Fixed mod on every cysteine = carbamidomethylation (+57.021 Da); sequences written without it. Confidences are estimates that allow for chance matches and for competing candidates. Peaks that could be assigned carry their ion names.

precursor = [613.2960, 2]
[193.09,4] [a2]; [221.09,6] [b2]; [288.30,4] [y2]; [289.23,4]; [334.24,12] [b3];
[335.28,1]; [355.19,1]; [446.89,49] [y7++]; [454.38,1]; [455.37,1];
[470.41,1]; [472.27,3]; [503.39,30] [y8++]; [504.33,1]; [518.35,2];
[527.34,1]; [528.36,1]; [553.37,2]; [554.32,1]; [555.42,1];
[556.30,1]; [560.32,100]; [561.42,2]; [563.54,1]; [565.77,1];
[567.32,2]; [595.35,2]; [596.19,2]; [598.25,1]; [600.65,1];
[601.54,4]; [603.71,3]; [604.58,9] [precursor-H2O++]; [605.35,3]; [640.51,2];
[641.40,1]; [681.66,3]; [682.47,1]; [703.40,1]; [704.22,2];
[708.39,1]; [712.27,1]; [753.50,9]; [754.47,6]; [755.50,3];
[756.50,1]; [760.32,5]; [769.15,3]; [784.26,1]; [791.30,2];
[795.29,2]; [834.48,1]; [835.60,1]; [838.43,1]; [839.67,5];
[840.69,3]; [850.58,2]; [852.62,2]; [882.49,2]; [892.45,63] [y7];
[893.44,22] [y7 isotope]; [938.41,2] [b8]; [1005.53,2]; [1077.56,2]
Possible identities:
1. GYLPNYDDLR: firm, 99%
PTMs: none
Backbone bonds with an ion: 3 of 9
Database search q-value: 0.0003
Order not fixed by the main ion series: G1-Y2, P4-D8, L9-R10

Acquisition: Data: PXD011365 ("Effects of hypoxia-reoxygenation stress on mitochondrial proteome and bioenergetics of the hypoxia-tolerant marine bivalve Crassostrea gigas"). Sample organism: Magallana gigas. Sample details: material: gill mitochondria; extract: phosphoprotein-enriched mitochondrial proteins. Proteolysis was carried out with trypsin. Precursors were fragmented using CID. Expect fragment mass errors of up to 0.5 m/z.